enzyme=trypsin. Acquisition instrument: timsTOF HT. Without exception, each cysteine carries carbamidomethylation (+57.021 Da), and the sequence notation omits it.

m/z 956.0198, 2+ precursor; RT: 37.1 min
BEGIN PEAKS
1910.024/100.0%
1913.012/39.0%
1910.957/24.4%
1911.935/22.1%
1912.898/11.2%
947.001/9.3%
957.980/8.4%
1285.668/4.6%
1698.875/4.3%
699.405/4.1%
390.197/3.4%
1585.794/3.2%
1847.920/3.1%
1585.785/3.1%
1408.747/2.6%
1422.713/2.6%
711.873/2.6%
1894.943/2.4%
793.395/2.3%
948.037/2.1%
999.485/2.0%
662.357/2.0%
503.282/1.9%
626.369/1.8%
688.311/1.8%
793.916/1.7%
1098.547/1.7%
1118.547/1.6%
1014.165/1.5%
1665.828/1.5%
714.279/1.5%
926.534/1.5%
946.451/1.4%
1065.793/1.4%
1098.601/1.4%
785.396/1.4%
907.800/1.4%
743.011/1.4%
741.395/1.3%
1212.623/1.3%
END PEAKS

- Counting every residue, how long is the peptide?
  Its length is 16 residues.

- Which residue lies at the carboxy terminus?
  Lysine (K)

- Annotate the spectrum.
  390.20 -> y3+ | 503.28 -> y4+ | 699.41 -> y6+ | 926.53 -> y8+ | 1285.67 -> y11+ | 1422.71 -> y12+ | 711.87 -> y12++ | 1585.79 -> y13+ | 793.40 -> y13++ | 1698.88 -> y14+ | 626.37 -> b5+ | 1098.60 -> b9+ | 1212.62 -> b10+ | 1408.75 -> b12+ | 947.00 -> precursor-H2O++

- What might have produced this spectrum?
  IVIYHTEEINPVINEK (prob. 99%)